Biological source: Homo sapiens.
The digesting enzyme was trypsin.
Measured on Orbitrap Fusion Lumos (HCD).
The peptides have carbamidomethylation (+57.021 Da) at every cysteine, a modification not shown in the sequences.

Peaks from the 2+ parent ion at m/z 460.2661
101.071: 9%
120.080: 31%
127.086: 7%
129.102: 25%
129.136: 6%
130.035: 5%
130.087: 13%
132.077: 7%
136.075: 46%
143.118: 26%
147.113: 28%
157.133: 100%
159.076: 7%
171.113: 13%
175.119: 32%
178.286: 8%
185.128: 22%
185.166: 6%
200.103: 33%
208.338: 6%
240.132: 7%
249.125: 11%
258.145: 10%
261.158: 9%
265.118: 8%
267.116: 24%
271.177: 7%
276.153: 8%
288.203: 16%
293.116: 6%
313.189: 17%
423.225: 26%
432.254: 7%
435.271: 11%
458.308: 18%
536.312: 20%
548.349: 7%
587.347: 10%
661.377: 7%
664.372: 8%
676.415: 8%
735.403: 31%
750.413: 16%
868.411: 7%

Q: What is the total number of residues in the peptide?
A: It has 8 residues.

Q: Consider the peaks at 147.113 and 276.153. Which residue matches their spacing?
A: Subtraction gives 129.040, which matches the residue mass of glutamate (E) (129.043).

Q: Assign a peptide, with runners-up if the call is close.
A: AIAQLFEK
Conf.: near certain, 99%

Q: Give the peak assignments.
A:
ion	m/z
Imm-Q	101.071
Imm-F	120.080
y1-H2O	129.102
y1-NH3	130.087
y1	147.113
a2	157.133
b2	185.128
internal AQ	200.103
y2-H2O	258.145
internal LF	261.158
y2	276.153
internal IAQ	313.189
y3	423.225
y4	536.312
y5	664.372
y6	735.403